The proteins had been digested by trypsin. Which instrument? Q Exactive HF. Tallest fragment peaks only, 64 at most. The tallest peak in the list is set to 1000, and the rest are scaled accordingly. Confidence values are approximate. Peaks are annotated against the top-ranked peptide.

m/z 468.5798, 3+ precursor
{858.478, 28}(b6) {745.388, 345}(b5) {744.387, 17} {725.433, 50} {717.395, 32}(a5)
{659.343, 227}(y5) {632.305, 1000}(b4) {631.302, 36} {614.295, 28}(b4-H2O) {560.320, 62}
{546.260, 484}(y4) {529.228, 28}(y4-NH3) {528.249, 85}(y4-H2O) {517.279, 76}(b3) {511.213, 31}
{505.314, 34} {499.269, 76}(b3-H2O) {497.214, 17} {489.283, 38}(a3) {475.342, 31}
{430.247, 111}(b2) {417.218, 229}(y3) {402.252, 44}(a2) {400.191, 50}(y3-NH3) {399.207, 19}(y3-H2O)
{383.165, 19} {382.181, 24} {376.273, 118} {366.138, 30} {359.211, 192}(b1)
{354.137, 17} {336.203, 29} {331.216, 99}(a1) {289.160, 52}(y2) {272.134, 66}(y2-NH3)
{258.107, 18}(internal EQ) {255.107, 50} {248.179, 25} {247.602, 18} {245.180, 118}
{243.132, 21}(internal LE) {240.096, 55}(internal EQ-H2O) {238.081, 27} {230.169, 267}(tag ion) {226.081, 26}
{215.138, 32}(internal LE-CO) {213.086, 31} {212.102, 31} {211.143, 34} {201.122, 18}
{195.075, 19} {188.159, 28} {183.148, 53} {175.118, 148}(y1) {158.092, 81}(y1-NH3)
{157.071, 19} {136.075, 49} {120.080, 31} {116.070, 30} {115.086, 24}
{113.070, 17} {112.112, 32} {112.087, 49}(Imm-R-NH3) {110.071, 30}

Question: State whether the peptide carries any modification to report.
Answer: Yes. On the peptide: a TMT 6/10/11-plex tag on the N-terminus.

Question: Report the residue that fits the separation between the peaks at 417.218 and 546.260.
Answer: gap=129.042; residue=glutamate (E); residue mass=129.043

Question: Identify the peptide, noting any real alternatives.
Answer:
1. (+229.16)-EASDLLEQNR - very strong

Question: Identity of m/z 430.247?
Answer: mz=430.247; ion=b2; description=the first 2 residues (EA), charge 1+

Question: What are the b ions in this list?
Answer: b1, b2, b3, b4, b5 and b6.